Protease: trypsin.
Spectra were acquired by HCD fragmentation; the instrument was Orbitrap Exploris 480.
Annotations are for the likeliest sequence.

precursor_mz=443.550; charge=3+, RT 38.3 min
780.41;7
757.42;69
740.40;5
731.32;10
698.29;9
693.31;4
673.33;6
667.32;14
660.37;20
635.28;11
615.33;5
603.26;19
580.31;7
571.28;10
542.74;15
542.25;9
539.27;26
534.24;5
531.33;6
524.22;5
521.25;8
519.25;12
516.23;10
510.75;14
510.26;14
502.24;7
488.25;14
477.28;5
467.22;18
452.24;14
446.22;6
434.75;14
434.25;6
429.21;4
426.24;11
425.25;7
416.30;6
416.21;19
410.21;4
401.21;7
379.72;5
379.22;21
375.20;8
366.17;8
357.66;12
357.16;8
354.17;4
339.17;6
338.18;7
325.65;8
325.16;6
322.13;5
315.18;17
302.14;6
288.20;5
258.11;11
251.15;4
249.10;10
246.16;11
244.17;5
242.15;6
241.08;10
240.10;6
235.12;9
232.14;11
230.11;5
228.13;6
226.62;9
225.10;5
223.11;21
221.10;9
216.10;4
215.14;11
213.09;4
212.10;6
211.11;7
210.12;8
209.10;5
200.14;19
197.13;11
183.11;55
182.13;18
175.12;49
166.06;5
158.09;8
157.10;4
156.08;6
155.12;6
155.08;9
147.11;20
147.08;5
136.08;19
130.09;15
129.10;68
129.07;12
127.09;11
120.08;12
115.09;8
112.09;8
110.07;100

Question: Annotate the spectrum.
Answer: y1 (175.12) | y2 (232.14) | y4 (516.23) | y5 (603.26) | y5^2 (302.14) | y6 (731.32) | y6^2 (366.17) | b2 (228.13) | y1-17 (158.09) | y3-64 (315.18) | y4-64 (452.24) | y5-64 (539.27) | y6-64 (667.32) | y6-18^2 (357.16) | y6-17^2 (357.66) | y7-64 (780.41) | y9-18^2 (542.25) | y9-17^2 (542.74) | b2-18 (210.12) | b2-17 (211.11) | b3-18 (338.18) | b3-17 (339.17) | b4-18 (467.22) | b5-18 (580.31) | a2 (200.14) | immonium H (110.07) | immonium R-17 (112.09)

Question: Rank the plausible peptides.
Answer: QVQEIQSHM[Oxidation]GR
Conf.: near certain, 99%